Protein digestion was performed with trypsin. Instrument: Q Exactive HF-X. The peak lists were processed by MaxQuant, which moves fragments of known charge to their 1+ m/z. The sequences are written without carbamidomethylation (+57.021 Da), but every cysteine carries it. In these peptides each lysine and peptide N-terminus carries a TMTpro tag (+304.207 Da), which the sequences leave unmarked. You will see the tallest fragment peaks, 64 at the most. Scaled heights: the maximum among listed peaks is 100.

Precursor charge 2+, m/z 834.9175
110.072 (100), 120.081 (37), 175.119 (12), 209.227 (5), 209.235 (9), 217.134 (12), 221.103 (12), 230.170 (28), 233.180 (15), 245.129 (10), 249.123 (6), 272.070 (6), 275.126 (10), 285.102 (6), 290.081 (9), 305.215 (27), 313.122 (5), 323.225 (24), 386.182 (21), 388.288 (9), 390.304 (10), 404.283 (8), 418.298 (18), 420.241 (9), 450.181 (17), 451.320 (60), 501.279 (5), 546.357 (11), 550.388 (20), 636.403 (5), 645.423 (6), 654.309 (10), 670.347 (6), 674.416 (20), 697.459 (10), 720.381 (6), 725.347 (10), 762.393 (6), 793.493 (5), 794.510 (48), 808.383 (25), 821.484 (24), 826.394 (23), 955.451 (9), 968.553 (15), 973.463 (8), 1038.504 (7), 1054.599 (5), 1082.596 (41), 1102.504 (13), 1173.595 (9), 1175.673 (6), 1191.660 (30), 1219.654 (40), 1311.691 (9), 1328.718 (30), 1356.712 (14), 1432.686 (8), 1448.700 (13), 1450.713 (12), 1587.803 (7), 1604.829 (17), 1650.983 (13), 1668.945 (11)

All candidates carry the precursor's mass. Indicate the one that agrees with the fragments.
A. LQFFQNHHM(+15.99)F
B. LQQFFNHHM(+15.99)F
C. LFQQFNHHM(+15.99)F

B fits best. The number of matched b and y ions is 8 for A, 10 for B and 8 for C.

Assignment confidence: firm
Matched peaks: 110.07 [imm H]; 120.08 [imm F]; 249.12 [y(2)-CH4SO]; 305.22 [intact tag]; 313.12 [y(2)]; 386.18 [y(3)-CH4SO]; 390.30 [a(1)]; 418.30 [b(1)]; 450.18 [y(3)]; 546.36 [b(2)]; 670.35 [b(8)-NH3++]; 674.42 [b(3)]; 793.49 [a(4)]; 821.48 [b(4)]; 968.55 [b(5)]; 1054.60 [a(6)]; 1082.60 [b(6)]; 1191.66 [a(7)]; 1219.65 [b(7)]; 1328.72 [a(8)]; 1356.71 [b(8)]